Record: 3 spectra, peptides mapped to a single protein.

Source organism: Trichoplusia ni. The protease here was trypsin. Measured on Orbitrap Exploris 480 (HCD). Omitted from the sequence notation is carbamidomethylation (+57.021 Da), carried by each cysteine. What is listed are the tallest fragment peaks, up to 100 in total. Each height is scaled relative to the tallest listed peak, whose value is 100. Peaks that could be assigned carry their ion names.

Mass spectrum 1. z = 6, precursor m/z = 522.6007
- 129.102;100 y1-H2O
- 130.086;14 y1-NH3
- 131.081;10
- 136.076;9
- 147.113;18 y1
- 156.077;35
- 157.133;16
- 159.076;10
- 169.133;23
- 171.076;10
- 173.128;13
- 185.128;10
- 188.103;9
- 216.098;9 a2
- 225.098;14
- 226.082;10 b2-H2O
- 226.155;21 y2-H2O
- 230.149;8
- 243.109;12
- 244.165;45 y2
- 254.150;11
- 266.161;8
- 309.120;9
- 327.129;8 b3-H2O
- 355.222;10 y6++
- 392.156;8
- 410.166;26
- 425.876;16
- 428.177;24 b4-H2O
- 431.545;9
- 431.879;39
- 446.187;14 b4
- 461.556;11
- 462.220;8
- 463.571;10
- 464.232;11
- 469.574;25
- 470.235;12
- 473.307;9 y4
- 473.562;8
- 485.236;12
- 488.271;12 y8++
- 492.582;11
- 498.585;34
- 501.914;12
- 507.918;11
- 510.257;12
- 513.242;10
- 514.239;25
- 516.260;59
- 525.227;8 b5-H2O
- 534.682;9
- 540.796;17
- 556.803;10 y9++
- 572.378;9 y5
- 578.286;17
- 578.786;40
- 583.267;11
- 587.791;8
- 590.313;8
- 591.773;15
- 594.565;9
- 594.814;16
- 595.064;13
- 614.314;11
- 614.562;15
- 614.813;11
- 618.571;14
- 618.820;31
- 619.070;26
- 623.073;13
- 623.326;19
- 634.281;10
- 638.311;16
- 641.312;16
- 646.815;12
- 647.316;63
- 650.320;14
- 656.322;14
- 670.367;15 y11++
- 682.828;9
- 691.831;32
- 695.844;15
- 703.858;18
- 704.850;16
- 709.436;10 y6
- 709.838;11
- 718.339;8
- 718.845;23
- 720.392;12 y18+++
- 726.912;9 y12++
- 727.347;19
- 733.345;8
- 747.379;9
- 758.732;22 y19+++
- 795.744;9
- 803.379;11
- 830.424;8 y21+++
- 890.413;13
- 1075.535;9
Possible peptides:
  ENTTPVNTDGQRVEHINIHHEHVTKPK (99%)

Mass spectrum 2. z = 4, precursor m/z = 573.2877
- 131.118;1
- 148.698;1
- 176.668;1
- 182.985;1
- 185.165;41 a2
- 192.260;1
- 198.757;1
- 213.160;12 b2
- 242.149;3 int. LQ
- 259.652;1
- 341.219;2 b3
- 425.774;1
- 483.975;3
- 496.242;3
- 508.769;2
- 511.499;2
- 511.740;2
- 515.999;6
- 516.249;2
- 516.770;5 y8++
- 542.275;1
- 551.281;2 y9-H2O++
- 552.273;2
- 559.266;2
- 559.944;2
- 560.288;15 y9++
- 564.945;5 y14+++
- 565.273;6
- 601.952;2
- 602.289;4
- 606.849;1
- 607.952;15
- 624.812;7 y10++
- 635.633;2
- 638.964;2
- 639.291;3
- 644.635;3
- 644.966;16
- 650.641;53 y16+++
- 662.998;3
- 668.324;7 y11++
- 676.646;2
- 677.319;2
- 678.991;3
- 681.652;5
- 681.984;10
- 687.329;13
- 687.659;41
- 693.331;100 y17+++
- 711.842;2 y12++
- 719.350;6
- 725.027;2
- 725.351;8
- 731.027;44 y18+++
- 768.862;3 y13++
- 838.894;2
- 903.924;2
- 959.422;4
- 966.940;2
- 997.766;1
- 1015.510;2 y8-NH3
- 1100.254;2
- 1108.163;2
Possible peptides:
  VLQQERNSSESPTCSRRQK (99%)

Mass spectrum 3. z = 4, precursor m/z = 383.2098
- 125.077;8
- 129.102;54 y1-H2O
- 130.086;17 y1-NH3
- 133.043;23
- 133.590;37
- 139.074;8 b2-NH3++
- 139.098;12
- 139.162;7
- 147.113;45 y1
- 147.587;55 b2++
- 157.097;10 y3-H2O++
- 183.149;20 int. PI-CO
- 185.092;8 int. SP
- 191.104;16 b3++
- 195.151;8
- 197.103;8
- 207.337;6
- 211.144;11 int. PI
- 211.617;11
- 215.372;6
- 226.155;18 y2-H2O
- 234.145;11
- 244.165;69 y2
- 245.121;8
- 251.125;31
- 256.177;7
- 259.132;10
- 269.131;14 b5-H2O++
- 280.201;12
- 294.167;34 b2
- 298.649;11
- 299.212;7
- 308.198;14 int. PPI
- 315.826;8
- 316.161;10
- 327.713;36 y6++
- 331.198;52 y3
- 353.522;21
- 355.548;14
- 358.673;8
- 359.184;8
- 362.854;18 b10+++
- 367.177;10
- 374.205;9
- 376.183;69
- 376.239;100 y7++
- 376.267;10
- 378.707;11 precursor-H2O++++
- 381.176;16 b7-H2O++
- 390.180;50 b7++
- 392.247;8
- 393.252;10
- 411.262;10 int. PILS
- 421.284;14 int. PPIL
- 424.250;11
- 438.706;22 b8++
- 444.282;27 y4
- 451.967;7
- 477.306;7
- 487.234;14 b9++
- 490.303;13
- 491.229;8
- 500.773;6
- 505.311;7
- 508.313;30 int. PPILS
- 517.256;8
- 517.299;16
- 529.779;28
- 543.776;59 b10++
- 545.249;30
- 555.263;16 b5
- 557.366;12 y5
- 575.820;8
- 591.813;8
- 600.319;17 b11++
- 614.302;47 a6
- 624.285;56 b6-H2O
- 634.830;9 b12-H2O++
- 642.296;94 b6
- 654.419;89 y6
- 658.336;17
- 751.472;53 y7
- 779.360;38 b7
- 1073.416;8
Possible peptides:
  RHSSSSHPPILSPK (99%)

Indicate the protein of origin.
Uncharacterized protein LOC113498449 (LOC113498449, A0A7E5W0W7).